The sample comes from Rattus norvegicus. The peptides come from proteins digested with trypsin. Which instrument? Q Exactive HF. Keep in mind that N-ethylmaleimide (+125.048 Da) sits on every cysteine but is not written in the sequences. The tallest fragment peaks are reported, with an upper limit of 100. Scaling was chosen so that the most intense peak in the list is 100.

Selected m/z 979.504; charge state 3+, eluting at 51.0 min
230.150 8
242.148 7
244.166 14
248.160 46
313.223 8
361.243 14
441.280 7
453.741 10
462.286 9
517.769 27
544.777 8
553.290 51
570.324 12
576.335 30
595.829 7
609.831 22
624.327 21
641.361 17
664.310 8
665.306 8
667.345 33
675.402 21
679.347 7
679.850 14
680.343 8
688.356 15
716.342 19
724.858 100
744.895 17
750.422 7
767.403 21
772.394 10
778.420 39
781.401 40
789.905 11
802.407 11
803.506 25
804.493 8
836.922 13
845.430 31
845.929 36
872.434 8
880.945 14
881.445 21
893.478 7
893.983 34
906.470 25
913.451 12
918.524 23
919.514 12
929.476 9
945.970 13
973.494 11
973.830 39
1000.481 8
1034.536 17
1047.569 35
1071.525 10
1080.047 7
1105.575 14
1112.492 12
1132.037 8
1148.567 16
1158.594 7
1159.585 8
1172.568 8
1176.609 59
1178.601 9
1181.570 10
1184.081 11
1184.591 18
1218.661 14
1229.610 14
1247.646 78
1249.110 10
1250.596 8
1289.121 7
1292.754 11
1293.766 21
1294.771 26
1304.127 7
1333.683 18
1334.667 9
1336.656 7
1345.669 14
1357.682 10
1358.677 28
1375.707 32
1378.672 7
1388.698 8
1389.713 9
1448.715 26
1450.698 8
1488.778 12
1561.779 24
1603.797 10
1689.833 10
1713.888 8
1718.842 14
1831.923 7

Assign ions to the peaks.
230.150	y2-H2O
242.148	internal LQ
248.160	y2
313.223	b3
361.243	y3
441.280	b4
453.741	b8++
462.286	y4
517.769	b9++
544.777	b10-NH3++
553.290	b10++
570.324	b5
576.335	y5
609.831	b11++
624.327	y11++
641.361	b6
667.345	b12++
675.402	y6
679.347	y12-H2O++
679.850	y12-NH3++
688.356	y12++
716.342	b13-NH3++
724.858	b13++
744.895	y13++
750.422	a7
772.394	b14-H2O++
778.420	b7
781.401	b14++
802.407	y14++
803.506	y7
836.922	b15-NH3++
845.430	b15++
845.929	b15++ isotope
872.434	b16-NH3++
880.945	b16++
881.445	b16++ isotope
906.470	b8
918.524	y8
973.494	p-H2O+++
973.830	p-NH3+++
1034.536	b9
1047.569	y9
1071.525	y19-NH3++
1080.047	y19++
1105.575	b10
1148.567	y20++
1158.594	y10-H2O
1159.585	y10-NH3
1172.568	b21-NH3++
1176.609	y10
1184.081	y21++
1184.591	y21++ isotope
1218.661	b11
1229.610	b22-NH3++
1247.646	y11
1304.127	y23-NH3++
1333.683	b12
1336.656	b24-NH3++
1357.682	y12-H2O
1358.677	y12-NH3
1375.707	y12
1448.715	b13
1488.778	y13
1561.779	b14
1603.797	y14
1689.833	b15
1718.842	y15
1831.923	y16

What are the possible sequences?
KALQEAHQQALDDLQAEEDKVNTLTK (confident, 99%)

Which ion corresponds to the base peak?
The peak at m/z 724.858 comes from b13++, that is, the first 13 residues (KALQEAHQQALDD), charge 2+.